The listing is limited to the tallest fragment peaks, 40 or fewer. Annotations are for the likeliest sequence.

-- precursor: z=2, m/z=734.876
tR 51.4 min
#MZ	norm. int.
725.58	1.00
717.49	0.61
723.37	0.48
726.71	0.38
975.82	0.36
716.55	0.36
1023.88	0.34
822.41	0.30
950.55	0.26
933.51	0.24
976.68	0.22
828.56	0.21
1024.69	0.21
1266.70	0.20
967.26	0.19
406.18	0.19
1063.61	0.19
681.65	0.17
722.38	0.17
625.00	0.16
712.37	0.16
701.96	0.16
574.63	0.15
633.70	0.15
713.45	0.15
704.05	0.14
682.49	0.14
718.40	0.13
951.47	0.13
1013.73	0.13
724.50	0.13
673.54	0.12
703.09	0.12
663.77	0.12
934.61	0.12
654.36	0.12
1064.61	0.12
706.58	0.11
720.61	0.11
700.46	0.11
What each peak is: 723.37 = y6, 822.41 = y7, 950.55 = y8, 1063.61 = y9, 625.00 = y11^2, 706.58 = y12^2, 406.18 = b4, 933.51 = b9-17 or y8-17, 725.58 = precursor-18^2, 724.50 = y6 M+1, 951.47 = y8 M+1, 1064.61 = y9 M+1
Interpretation: GYNAIQVGFEDKK (high, 99%)
Modifications: none; Monoisotopic mass: 1467.7358 Da; Cleavages seen: 6 of 12; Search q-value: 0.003; Order taken from the database: N3-A4, G8-K13

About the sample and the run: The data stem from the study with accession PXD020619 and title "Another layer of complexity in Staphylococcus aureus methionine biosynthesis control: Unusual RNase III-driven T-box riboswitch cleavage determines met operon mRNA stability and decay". Taxon: Staphylococcus aureus subsp. aureus str. Newman. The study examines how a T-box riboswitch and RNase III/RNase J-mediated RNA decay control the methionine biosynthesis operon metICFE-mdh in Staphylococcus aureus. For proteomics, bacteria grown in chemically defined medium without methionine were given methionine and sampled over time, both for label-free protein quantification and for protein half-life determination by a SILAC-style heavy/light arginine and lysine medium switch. Conditions of this sample: strain: Newman; material: cells; medium: chemically defined medium without methionine; treatment: methionine addition after methionine deprivation; dose: 10 mM methionine; time: 240 min after methionine addition; method: Orbitrap Elite, label-free. Digestion protease: trypsin. Ions fragmented via CID. Fragments were measured at unit resolution, so match them within 0.5 m/z.